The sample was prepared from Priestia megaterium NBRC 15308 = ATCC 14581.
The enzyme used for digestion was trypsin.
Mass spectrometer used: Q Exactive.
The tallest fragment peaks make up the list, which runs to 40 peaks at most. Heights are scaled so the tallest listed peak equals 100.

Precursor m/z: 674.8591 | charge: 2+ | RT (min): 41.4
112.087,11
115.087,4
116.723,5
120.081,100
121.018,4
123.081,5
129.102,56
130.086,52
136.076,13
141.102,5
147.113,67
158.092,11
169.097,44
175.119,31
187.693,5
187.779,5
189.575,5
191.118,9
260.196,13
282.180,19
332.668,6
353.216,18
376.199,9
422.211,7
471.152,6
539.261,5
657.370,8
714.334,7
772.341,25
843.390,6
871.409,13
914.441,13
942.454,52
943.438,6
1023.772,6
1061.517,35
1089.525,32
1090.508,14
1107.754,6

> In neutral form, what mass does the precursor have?
1347.704 Da, found by subtracting 1.00728 from the m/z and multiplying the difference by 2.

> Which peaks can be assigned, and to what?
147.113 y1 | 260.196 y2 | 772.341 b6 | 871.409 b7 | 942.454 b8 | 1089.525 b9 | 129.102 y1-H2O | 130.086 y1-NH3 | 1061.517 a9 | 112.087 immonium R-NH3 | 120.081 immonium F

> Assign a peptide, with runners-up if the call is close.
LDREEEVAFIK
Estimated confidence: 99%

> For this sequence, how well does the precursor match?
Theoretical m/z 674.8590; mass error +0.2 ppm.

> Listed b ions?
b6, b7, b8 and b9.